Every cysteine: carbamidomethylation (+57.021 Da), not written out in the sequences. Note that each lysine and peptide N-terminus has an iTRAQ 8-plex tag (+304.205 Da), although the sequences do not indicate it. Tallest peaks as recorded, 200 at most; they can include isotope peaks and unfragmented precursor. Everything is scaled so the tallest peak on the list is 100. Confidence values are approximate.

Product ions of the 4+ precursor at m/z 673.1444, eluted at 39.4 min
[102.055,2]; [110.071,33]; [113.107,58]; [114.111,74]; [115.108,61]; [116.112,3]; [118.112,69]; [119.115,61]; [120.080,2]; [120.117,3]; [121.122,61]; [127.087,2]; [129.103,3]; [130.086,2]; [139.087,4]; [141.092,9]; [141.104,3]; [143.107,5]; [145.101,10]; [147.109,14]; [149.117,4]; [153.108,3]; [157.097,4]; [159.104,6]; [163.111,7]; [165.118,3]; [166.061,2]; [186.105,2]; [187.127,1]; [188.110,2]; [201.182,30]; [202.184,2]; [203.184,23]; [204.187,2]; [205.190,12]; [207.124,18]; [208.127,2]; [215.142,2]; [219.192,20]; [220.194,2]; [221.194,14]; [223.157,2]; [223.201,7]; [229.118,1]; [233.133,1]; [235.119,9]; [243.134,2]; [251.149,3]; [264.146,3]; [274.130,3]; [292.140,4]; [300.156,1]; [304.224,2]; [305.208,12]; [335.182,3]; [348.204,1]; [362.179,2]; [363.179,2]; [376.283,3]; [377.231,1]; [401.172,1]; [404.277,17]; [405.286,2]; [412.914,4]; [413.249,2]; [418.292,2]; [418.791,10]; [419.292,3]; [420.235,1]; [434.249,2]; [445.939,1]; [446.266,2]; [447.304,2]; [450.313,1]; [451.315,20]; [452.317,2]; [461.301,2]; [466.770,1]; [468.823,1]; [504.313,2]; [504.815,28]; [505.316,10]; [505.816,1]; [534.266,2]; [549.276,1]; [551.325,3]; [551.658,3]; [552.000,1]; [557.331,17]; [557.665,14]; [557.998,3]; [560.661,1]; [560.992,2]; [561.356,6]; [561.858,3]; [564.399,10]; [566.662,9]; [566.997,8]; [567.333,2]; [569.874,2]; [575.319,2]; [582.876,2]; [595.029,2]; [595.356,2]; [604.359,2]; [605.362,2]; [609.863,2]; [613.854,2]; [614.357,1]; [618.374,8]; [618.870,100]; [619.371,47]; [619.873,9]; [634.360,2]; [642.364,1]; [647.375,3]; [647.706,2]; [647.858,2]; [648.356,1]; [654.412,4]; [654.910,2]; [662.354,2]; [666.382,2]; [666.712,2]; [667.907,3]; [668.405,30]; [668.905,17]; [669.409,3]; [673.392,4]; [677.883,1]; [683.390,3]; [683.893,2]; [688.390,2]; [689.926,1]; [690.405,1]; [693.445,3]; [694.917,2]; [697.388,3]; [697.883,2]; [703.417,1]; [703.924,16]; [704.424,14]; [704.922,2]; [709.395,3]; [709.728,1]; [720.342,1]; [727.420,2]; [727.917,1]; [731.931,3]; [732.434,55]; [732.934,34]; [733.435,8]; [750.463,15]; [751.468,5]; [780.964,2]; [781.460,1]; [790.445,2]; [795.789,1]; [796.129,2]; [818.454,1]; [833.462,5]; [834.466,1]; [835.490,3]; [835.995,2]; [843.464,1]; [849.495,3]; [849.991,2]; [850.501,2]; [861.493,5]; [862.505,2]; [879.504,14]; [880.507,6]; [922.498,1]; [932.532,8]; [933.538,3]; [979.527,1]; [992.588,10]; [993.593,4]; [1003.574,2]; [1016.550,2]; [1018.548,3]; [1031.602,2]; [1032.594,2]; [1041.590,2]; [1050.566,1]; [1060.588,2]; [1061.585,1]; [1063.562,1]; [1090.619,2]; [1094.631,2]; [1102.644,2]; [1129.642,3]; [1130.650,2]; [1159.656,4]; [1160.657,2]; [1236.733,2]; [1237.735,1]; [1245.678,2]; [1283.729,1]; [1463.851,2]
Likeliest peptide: VKGDLDVAGPHLEGELK
Match probability: 99%
Other contenders: none
Elemental formula: C99[13C]21H201N30[15N]3O35
Precursor error: -3.5 ppm
Explained intensity: 71%
Cleavages seen: 16 of 16
Precursor neutral mass: 2688.548 Da
Residues the ladder does not order: none
Identified fragments:
y1 451.32
y2 564.40
y3 693.45
y4 750.46
y5 879.50
y6 992.59
y7 1129.64
y8++ 613.85
y9 1283.73
y9++ 642.36
y10++ 677.88
y11++ 727.42
b1 404.28
b2++ 418.79
b3++ 447.30
b4++ 504.82
b5++ 561.36
b6 1236.73
b6++ 618.87
b7++ 668.41
b8++ 703.92
b9 1463.85
b9++ 732.43
b10++ 780.96
b11++ 849.50
b11+++ 566.66
b12+++ 604.36
b13+++ 647.38
b14+++ 666.38
b15+++ 709.40
y5-H2O 861.49
b6-H2O++ 609.86
b8-H2O++ 694.92
a1 376.28
int. PH-CO 207.12
int. DL 229.12
int. PH 235.12
int. LE 243.13
int. HL 251.15
int. GPH 292.14
int. LEG 300.16
int. PHL 348.20
int. AGPH 363.18
int. PHLEG 534.27
immonium E 102.06
immonium H 110.07
reporter ion 113.11
reporter ion 114.11
reporter ion 115.11
reporter ion 116.11
reporter ion 118.11
reporter ion 119.12
reporter ion 120.12
reporter ion 121.12
int. PH-CO M+1 208.13
b2++ M+1 419.29
y1 M+1 452.32
b4++ M+1 505.32
b4++ M+2 505.82
b5++ M+1 561.86
b11+++ M+1 567.00
b11+++ M+2 567.33
y8++ M+1 614.36
b6++ M+1 619.37
b6++ M+2 619.87
b13+++ M+1 647.71
b14+++ M+1 666.71
b7++ M+1 668.91
b7++ M+2 669.41
b8++ M+1 704.42
b8++ M+2 704.92
b15+++ M+1 709.73
y11++ M+1 727.92
b9++ M+1 732.93
b9++ M+2 733.44
y4 M+1 751.47
b10++ M+1 781.46
b11++ M+1 849.99
y5 M+1 880.51
y6 M+1 993.59
y7 M+1 1130.65
b6 M+1 1237.74

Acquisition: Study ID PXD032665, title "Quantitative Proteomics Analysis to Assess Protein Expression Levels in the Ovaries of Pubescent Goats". The sample was obtained from Capra hircus. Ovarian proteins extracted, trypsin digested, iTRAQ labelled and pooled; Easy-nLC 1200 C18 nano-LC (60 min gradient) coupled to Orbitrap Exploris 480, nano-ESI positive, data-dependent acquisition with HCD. Experimental condition: strain: Anhui white goat; material: ovary; itraq mix: prepubertal and pubertal ovaries. The peptides result from digestion with trypsin.